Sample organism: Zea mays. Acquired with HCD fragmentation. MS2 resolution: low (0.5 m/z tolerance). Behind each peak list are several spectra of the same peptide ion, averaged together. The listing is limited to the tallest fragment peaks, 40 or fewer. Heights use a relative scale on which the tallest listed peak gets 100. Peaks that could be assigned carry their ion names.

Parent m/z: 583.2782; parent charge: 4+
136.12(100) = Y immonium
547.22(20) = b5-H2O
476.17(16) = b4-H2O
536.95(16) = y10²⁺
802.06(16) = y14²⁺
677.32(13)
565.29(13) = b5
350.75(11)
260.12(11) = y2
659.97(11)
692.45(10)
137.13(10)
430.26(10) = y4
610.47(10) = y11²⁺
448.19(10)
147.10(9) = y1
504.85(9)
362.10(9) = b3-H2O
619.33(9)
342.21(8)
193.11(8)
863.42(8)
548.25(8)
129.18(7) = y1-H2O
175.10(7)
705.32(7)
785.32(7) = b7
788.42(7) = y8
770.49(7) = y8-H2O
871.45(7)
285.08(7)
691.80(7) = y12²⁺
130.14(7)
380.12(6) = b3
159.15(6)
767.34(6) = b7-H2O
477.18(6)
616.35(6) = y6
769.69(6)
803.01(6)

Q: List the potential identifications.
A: ELHNAYGYYFHM(ox)ATADGLLK
P(correct): 0.99

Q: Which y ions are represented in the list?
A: y1, y2, y4, y6, y8, y10, y11, y12 and y14.

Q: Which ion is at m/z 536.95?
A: The ion observed at m/z 536.95 is y10²⁺. It represents the last 10 residues (HMATADGLLK), charge 2+.

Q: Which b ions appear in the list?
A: b3, b5 and b7.

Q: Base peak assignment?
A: The peak at m/z 136.12 comes from Y immonium, that is, the immonium ion of tyrosine.